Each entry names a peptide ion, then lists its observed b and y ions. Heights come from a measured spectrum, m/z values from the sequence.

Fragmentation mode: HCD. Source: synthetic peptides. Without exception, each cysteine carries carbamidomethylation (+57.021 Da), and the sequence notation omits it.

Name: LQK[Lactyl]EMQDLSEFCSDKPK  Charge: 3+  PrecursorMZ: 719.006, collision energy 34
147.1128: I = 100 [y1]
242.1499: I = 45 [b2]
244.1656: I = 53 [y2]
372.2605: I = 28 [y3]
442.2660: I = 24 [b3]
571.3086: I = 18 [b4]
574.3195: I = 20 [y5]
702.3491: I = 22 [b5]
792.8553: I = 14 [y13++]
945.4346: I = 24 [b7]

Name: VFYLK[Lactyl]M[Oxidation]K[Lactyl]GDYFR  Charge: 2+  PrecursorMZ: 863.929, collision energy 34
175.1190: I = 41 [y1]
247.1441: I = 100 [b2]
322.1874: I = 17 [y2]
410.2074: I = 42 [b3]
429.2112: I = 2 [y6++]
485.2507: I = 45 [y3]
502.7289: I = 3 [y7++]
523.2915: I = 3 [b4]
600.2776: I = 11 [y4]
602.7870: I = 13 [y8++]
657.2991: I = 51 [y5]
723.4076: I = 3 [b5]
857.4152: I = 52 [y6]
1004.4506: I = 46 [y7]
1204.5667: I = 39 [y8]
1317.6508: I = 25 [y9]
1480.7141: I = 12 [y10]

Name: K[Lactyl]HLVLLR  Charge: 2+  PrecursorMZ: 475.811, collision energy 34
175.1190: I = 28 [y1]
338.1823: I = 60 [b2]
451.2664: I = 100 [b3]
550.3348: I = 37 [b4]
663.4188: I = 32 [b5]

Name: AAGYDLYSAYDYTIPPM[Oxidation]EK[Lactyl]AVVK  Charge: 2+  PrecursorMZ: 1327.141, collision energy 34
478.1932: I = 10 [b5]
591.2773: I = 20 [b6]
989.5336: I = 10 [y8]
1086.5863: I = 100 [y9]

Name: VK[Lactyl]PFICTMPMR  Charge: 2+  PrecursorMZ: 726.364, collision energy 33
175.1190: I = 48 [y1]
300.1918: I = 100 [b2]
403.2122: I = 32 [y3]
534.2527: I = 16 [y4]
635.3004: I = 43 [y5]
657.3970: I = 9 [b5]

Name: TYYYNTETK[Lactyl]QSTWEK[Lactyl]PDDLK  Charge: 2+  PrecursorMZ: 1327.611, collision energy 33
147.1128: I = 9 [y1]
260.1969: I = 18 [y2]
265.1183: I = 35 [b2]
375.2238: I = 12 [y3]
428.1816: I = 21 [b3]
587.3035: I = 100 [y5]
591.2449: I = 6 [b4]
787.4196: I = 37 [y6]
916.4622: I = 13 [y7]
1102.5415: I = 15 [y8]
1203.5892: I = 9 [y9]
1290.6212: I = 25 [y10]
1618.7959: I = 7 [y12]
1719.8436: I = 8 [y13]

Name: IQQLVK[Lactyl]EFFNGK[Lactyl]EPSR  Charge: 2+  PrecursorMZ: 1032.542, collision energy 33
175.1190: I = 14 [y1]
242.1499: I = 73 [b2]
359.2037: I = 70 [y3]
370.2085: I = 74 [b3]
483.2926: I = 24 [b4]
488.2463: I = 16 [y4]
582.3610: I = 11 [b5]
688.3624: I = 7 [y5]
745.3839: I = 30 [y6]
782.4771: I = 5 [b6]
859.4268: I = 33 [y7]
1006.4952: I = 44 [y8]
1153.5636: I = 64 [y9]
1282.6062: I = 71 [y10]
1482.7223: I = 100 [y11]
1581.7908: I = 48 [y12]
1694.8748: I = 18 [y13]
1822.9333: I = 11 [y14]

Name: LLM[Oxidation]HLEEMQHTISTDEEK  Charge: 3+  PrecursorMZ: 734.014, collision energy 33
147.1128: I = 100 [y1]
203.1026: I = 14 [y3++]
227.1754: I = 86 [b2]
276.1554: I = 70 [y2]
374.2108: I = 15 [b3]
405.1980: I = 12 [y3]
461.7218: I = 26 [y8++]
511.2697: I = 14 [b4]
530.2513: I = 29 [y9++]
621.2726: I = 12 [y5]
639.8021: I = 14 [b10++]
690.3259: I = 18 [b11++]
708.3046: I = 57 [y6]
788.8434: I = 13 [y13++]
821.3887: I = 50 [y7]
845.3854: I = 18 [y14++]
882.4390: I = 25 [b7]
913.9149: I = 38 [y15++]
922.4364: I = 83 [y8]
1059.4952: I = 35 [y9]
1141.5381: I = 26 [b9]